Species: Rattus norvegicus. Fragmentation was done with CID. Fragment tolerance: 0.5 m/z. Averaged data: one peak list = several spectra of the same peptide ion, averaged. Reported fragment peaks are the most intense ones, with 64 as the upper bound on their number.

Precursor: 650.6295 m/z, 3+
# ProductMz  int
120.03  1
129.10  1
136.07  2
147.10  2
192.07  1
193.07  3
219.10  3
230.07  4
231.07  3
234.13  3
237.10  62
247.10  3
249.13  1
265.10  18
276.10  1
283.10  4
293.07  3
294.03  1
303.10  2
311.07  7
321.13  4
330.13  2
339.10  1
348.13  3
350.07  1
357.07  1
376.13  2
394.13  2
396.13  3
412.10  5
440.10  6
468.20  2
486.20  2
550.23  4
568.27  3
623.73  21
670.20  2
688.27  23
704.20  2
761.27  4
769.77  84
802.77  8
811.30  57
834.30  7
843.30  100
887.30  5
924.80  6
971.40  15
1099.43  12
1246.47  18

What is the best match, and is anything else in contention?
TYM(ox)YEFQYRPSFSSK
How sure: 0.99

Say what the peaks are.
120.03 (immonium F), 136.07 (immonium Y), 147.10 (y1+), 234.13 (y2+), 237.10 (a2+), 247.10 (b2-H2O+), 265.10 (b2+), 321.13 (y3+), 394.13 (b3-H2O+), 412.10 (b3+), 468.20 (y4+), 486.20 (y8++), 550.23 (y9++), 623.73 (y10++), 688.27 (y11++), 704.20 (b5+), 769.77 (y12++), 843.30 (y13++), 924.80 (y14++), 971.40 (y8+), 1099.43 (y9+), 1246.47 (y10+)

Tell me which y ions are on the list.
y1, y2, y3, y4, y8, y9, y10, y11, y12, y13 and y14.

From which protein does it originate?
Carboxylesterase 1E (Ces1e, Q63108), residues 442 to 456.

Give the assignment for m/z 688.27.
m/z 688.27: y11++, the last 11 residues (EFQYRPSFSSK), charge 2+.

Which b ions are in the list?
b2, b3 and b5.